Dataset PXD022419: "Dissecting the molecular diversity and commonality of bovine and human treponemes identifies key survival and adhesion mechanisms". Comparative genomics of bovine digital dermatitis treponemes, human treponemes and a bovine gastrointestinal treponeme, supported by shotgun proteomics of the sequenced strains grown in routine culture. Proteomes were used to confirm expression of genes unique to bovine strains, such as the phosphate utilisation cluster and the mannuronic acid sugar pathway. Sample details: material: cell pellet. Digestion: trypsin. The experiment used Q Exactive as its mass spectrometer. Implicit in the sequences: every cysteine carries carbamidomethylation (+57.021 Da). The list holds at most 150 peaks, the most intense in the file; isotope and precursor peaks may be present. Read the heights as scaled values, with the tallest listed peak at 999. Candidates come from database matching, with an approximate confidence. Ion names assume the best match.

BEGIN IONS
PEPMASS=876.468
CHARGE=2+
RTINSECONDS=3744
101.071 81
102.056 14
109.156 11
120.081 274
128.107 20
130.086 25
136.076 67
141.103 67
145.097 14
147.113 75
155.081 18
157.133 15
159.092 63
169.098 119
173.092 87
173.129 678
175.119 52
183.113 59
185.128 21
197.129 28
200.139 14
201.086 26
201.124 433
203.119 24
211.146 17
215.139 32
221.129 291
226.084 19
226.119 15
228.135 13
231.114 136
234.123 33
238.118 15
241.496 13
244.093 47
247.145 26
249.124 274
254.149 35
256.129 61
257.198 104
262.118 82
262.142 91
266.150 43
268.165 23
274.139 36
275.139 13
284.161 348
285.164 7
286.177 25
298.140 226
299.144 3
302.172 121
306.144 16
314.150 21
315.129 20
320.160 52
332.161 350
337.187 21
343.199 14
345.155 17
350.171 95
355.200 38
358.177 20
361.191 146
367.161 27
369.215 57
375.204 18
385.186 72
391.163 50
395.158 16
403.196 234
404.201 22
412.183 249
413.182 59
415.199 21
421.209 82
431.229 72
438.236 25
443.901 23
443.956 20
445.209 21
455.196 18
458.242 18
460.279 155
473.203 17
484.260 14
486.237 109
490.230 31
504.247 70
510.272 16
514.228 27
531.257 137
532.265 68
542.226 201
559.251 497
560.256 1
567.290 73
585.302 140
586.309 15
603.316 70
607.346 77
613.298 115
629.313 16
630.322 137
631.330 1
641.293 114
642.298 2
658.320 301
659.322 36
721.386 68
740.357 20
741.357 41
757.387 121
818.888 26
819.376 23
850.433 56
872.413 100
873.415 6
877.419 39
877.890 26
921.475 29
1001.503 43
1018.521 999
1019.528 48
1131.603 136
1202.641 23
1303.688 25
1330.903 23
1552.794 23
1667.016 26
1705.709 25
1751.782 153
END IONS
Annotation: 147.113: y1 +K; 262.142: y2 +D; 460.279: y4 +VV; 607.346: y5 +F; 721.386: y6 +N; 850.433: y7 +E; 921.475: y8 +A; 1018.521: y9 +P; 1131.603: y10 +I; 1202.641: y11 +A; 1303.688: y12 +T; 201.124: b2 +TV; 302.172: b3 +T; 130.086: y1-NH3; 343.199: y3-H2O; 1001.503: y9-NH3; 183.113: b2-H2O; 284.161: b3-H2O; 431.229: b4-H2O; 603.316: b6-H2O; 173.129: a2; 268.165: internal TAI-H2O; 286.177: internal TAI; 298.140: internal PAE; 315.129: internal AEN; 320.160: internal FTA; 332.161: internal TFT-H2O; 350.171: internal TFT; 391.163: internal ENF; 412.183: internal PAEN; 421.209: internal TFTA; 490.230: internal ENFV; 559.251: internal PAENF; 658.320: internal PAENFV; 102.056: imm(E); 120.081: imm(F); 285.164: b3-H2O isotope; 299.144: internal PAE isotope; 413.182: internal PAEN isotope; 560.256: internal PAENF isotope; 659.322: internal PAENFV isotope; 1019.528: y9 isotope
Best match: TVTFTAIPAENFVVDK
Probability correct: 99%
Modified residues: none
Chemical formula: C81H126N18O25
Bonds covered: 13 of 15
Stretches of unproven order: T1-V2